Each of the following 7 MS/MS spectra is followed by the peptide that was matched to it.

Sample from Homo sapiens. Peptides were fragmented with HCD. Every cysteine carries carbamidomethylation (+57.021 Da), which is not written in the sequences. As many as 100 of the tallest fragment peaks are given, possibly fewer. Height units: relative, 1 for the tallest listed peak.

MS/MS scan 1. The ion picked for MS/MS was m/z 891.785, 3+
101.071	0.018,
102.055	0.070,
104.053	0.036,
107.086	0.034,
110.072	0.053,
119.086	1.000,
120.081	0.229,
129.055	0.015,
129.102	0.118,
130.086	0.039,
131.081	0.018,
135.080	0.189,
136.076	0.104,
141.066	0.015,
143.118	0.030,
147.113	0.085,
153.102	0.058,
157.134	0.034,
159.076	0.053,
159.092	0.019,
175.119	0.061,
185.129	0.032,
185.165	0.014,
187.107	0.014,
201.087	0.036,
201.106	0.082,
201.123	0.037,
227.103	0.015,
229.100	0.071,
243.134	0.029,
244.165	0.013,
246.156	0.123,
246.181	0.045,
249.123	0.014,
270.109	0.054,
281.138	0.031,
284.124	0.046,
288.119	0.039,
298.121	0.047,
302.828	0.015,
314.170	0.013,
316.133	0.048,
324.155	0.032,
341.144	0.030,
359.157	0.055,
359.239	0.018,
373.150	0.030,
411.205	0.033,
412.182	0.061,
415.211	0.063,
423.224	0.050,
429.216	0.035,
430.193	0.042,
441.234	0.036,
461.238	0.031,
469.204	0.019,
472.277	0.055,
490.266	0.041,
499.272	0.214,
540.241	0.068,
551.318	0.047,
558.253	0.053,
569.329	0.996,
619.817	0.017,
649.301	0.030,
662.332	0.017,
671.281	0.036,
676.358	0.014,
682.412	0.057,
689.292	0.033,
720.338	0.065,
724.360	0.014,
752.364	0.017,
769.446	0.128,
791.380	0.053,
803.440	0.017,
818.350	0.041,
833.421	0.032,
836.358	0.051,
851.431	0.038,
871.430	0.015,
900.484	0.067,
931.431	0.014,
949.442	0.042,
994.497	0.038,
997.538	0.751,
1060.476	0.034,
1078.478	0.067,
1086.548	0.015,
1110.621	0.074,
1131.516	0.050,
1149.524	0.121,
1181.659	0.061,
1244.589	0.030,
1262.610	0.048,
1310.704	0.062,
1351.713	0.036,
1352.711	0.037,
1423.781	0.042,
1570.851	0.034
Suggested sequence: [Acetyl]-DEKGTEAAGAMFLEAIPMSIPPEVK
Estimated confidence: fairly high, 90%
PTMs: acetylation on the N-terminus
Backbone bonds with an ion: 13 of 24
Residues whose order the peaks leave open: D1-M11, P22-E23
Ions assigned: y5 (569.329) | y9 (997.538) | Imm-F (120.081) | y9++ (499.272) | y7 (769.446) | y1-H2O (129.102) | y1 (147.113) | internal PM-CO (201.106) | y10 (1110.621) | internal PM (229.100) | Imm-E (102.055) | y8 (900.484) | y12 (1310.704) | y11 (1181.659) | y6 (682.412) | y4 (472.277) | internal GTEA (359.157) | internal GTE-H2O (270.109) | internal GT (159.076) | internal PPEV (423.224) | internal PMS (316.133) | y5-H2O (551.318) | internal PMS-H2O (298.121) | y2 (246.181) | y13 (1423.781) | y9-H2O++ (490.266) | y1-NH3 (130.086) | internal GTE (288.119) | internal SI (201.123) | Imm-M (104.053) | internal EA (201.087) | internal IPMS (429.216) | internal AI-CO (157.134) | y14 (1570.851) | internal PPE (324.155) | internal AI (185.129) | internal FLEA (461.238) | internal LE (243.134) | internal GT-CO (131.081) | internal GT-H2O (141.066) | internal PE (227.103) | internal LEA (314.170)

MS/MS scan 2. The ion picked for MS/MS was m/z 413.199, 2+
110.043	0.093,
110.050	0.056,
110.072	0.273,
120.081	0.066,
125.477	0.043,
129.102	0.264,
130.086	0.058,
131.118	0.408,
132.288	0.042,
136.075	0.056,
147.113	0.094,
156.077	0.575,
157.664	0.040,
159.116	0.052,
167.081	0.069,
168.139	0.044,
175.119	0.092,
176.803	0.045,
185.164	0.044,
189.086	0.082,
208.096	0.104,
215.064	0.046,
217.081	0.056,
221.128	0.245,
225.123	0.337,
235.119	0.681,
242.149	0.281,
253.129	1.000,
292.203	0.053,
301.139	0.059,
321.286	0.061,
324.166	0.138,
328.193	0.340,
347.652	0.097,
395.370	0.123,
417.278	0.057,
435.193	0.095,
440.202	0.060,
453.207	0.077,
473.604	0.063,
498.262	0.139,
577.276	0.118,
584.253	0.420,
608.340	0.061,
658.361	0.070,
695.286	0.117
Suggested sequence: LQMEAPH
Estimated confidence: high, 99%
PTMs: none
Backbone bonds with an ion: 5 of 6
Residues whose order the peaks leave open: L1-Q2
Ions assigned: y2 (253.129) | y2-H2O (235.119) | y1 (156.077) | y5 (584.253) | b2-NH3 (225.123) | b2 (242.149) | Imm-H (110.072) | y3 (324.166) | y6-NH3 (695.286) | y6-H2O++ (347.652) | y4 (453.207)

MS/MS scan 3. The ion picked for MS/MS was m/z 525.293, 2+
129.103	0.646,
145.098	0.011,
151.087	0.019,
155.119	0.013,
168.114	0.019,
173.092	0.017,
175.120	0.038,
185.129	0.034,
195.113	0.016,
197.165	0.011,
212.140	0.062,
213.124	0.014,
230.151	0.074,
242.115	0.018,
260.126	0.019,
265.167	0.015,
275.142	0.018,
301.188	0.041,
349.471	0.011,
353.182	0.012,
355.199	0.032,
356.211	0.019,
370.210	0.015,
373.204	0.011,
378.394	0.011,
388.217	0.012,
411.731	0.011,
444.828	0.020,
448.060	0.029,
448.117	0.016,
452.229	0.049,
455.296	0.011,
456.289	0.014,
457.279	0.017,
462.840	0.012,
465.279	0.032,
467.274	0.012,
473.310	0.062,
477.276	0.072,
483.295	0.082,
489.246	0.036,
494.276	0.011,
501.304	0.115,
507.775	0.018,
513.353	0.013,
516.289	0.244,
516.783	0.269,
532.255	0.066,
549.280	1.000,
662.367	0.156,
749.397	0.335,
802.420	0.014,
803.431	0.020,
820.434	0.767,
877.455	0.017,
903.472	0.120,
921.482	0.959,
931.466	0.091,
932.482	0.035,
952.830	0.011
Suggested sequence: KTASLPGYGR
Estimated confidence: high, 99%
PTMs: none
Backbone bonds with an ion: 7 of 9
Residues whose order the peaks leave open: G7-G9
Ions assigned: y5 (549.280) | y9 (921.482) | y8 (820.434) | y7 (749.397) | precursor-NH3++ (516.783) | precursor-H2O++ (516.289) | y6 (662.367) | y9-H2O (903.472) | b5 (501.304) | b5-H2O (483.295) | b2 (230.151) | y5-NH3 (532.255) | a5 (473.310) | b2-H2O (212.140) | y4 (452.229) | b3 (301.188) | y1 (175.120) | internal SLPG (355.199) | internal TAS (260.126) | y5++ (275.142) | internal TAS-H2O (242.115) | internal TA (173.092) | b4-H2O (370.210) | b2-NH3 (213.124) | y8-H2O (802.420) | b4 (388.217) | internal TA-CO (145.098)

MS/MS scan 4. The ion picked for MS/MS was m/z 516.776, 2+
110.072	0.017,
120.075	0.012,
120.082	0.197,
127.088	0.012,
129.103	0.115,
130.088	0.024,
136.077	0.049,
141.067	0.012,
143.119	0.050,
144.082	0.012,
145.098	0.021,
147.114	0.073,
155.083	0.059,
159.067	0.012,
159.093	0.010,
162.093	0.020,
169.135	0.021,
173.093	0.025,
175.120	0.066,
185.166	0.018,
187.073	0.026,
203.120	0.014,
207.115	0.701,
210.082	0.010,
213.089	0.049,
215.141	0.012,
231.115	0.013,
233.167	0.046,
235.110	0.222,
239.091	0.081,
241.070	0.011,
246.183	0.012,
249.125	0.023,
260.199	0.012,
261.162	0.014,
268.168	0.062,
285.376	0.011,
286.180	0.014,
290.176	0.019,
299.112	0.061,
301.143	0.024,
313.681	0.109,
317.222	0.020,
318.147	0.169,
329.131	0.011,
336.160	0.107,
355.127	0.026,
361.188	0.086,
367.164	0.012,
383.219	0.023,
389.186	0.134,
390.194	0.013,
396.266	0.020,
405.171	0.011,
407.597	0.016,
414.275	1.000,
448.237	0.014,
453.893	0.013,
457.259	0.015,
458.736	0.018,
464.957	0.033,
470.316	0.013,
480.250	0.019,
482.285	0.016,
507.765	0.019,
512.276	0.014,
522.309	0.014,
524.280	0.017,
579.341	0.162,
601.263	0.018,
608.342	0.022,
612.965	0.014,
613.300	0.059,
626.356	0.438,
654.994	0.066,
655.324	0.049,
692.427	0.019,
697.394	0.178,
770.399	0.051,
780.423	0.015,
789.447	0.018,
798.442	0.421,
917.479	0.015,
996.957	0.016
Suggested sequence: SFTAPDPGLK
Estimated confidence: high, 99%
PTMs: none
Backbone bonds with an ion: 7 of 9
Residues whose order the peaks leave open: S1-F2, P5-D6
Ions assigned: y4 (414.275) | a2 (207.115) | y6 (626.356) | y8 (798.442) | b2 (235.110) | Imm-F (120.082) | y7 (697.394) | b3-H2O (318.147) | b4-H2O (389.186) | y1-H2O (129.103) | y6++ (313.681) | b3 (336.160) | y1 (147.114) | internal PGL (268.168) | internal PG (155.083) | internal PD (213.089) | internal TA (173.093) | y1-NH3 (130.088) | internal FT (249.125) | y6-H2O (608.342) | internal TA-CO (145.098) | y3 (317.222) | y4-H2O (396.266) | internal PDPGL (480.250) | b6-H2O (601.263) | y5-NH3 (512.276) | internal FT-H2O (231.115) | y2 (260.199) | internal PG-CO (127.088) | internal PDPG (367.164)

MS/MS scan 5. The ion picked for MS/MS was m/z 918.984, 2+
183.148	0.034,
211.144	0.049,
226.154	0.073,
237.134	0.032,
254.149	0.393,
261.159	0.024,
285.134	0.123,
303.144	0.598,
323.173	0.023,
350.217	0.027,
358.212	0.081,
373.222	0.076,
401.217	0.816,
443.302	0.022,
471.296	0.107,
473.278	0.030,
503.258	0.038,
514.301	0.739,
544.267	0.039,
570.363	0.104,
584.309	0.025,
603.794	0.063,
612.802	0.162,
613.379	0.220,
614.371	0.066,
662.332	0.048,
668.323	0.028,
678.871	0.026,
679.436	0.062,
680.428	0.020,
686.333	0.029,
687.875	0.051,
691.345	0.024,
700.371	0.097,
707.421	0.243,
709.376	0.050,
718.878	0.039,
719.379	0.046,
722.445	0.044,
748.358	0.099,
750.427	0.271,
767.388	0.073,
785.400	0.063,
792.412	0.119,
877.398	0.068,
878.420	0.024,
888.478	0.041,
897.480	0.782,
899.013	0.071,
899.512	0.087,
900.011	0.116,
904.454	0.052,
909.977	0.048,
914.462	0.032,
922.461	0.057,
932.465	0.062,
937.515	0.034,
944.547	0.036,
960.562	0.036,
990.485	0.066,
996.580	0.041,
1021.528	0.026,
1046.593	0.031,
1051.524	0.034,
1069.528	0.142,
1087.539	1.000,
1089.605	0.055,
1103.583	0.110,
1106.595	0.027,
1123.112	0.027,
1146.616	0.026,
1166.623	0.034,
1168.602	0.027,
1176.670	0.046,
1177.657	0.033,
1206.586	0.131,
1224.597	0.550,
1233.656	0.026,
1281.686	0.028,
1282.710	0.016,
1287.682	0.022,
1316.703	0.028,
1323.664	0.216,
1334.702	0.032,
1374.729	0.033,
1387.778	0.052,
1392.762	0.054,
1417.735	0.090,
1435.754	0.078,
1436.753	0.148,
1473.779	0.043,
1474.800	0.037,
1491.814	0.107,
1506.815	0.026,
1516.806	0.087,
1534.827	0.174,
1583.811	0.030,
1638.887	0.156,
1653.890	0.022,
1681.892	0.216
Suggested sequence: [Carbamyl]-PLFLVHPIEGSTTVFH
Estimated confidence: high, 99%
PTMs: carbamylation on the N-terminus
Backbone bonds with an ion: 14 of 15
Residues whose order the peaks leave open: P1-L2
Ions assigned: y10 (1087.539) | b3 (401.217) | b4 (514.301) | y2 (303.144) | y11 (1224.597) | b2 (254.149) | b6 (750.427) | y12 (1323.664) | b15 (1681.892) | b14 (1534.827) | y11++ (612.802) | y13 (1436.753) | y10-H2O (1069.528) | y11-H2O (1206.586) | y2-H2O (285.134) | y14++ (792.412) | y7 (748.358) | b13-H2O (1417.735) | b14-H2O (1516.806) | b13 (1435.754) | a3 (373.222) | a2 (226.154) | y8 (877.398) | y9 (990.485) | y11-H2O++ (603.794) | b9 (1089.605) | b13-H2O++ (709.376) | internal PI (211.144) | precursor-H2O++ (909.977) | y12++ (662.332) | y13++ isotope (719.379) | y13++ (718.878) | y10++ (544.267) | y4 (503.258) | b8 (960.562) | internal PI-CO (183.148) | internal VH (237.134) | b12 (1334.702) | y14 (1583.811) | b12-H2O (1316.703) | internal LVH (350.217) | b10 (1146.616) | b11 (1233.656) | internal LF (261.159) | y6 (691.345) | a15 (1653.890)

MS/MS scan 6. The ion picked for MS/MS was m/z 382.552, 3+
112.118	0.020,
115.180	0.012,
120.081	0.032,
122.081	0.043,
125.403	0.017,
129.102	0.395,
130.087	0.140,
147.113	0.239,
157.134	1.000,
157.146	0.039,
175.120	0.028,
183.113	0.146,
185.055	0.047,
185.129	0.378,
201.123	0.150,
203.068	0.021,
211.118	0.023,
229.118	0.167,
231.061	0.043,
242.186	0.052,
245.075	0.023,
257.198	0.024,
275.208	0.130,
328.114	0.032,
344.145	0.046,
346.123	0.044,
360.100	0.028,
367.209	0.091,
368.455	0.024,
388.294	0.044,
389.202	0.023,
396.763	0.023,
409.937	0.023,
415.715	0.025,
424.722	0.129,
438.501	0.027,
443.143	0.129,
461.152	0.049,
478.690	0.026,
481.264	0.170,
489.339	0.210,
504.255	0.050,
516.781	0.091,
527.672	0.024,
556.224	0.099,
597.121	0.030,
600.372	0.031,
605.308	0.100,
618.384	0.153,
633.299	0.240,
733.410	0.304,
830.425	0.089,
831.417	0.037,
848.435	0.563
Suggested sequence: LALDDETLKK
Estimated confidence: high, 99%
PTMs: none
Backbone bonds with an ion: 9 of 9
Residues whose order the peaks leave open: none
Ions assigned: a2 (157.134) | y7 (848.435) | y1-H2O (129.102) | b2 (185.129) | y6 (733.410) | y1 (147.113) | y4 (489.339) | y8++ (481.264) | internal LD (229.118) | y5 (618.384) | internal LD-CO (201.123) | y1-NH3 (130.087) | y2 (275.208) | y7++ (424.722) | y9++ (516.781) | y6++ (367.209) | y7-H2O (830.425) | internal LK (242.186) | internal DDET (461.152) | internal LDD (344.145) | y3 (388.294) | internal DET (346.123) | internal DD (231.061) | y7-NH3 (831.417) | internal DET-H2O (328.114) | y5-H2O (600.372) | y7-H2O++ (415.715) | y2-H2O (257.198) | internal DE (245.075) | internal DD-CO (203.068)

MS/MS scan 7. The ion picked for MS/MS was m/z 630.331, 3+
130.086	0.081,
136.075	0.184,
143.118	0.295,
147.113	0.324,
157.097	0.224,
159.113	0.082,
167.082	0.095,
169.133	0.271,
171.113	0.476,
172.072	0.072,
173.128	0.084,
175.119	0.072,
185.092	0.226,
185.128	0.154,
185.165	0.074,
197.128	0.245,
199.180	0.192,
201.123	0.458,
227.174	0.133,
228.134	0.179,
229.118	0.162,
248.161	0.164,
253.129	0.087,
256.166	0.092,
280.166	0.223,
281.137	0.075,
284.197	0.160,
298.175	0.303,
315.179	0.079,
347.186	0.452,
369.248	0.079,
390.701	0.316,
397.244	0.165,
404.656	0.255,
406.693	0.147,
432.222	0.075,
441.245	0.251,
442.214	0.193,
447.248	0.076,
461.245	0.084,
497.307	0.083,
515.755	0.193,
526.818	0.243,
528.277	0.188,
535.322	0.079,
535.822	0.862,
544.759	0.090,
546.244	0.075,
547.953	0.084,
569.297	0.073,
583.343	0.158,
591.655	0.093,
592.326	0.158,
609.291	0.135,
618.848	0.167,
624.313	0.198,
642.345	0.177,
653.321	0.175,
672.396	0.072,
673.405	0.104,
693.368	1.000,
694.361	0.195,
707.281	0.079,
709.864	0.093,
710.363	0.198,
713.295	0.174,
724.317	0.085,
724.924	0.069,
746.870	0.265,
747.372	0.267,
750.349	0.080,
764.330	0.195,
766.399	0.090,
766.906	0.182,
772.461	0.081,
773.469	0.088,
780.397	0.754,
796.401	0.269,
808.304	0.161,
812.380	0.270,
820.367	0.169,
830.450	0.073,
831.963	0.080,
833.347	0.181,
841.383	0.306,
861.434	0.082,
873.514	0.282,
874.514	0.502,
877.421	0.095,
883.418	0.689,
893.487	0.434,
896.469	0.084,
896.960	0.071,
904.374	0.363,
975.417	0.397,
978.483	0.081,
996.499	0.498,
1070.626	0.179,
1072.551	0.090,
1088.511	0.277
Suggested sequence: PSLVGDGEGAILSPSQKPH
Estimated confidence: high, 99%
PTMs: none
Backbone bonds with an ion: 11 of 18
Residues whose order the peaks leave open: G5-D6, G7-G9, P14-K17, P18-H19
Ions assigned: y6 (693.368) | y7 (780.397) | b10 (883.418) | b11 (996.499) | y6++ (347.186) | y8 (893.487) | y7++ (390.701) | b3 (298.175) | b9 (812.380) | y16++ (796.401) | y15++ isotope (747.372) | y15++ (746.870) | internal PSQK (441.245) | b2 (185.092) | a2 (157.097) | b3-H2O (280.166) | b4 (397.244) | b2-H2O (167.082) | y2 (253.129) | y18++ (896.469) | b11-H2O (978.483) | a4 (369.248) | y8++ (447.248) | b6 (569.297)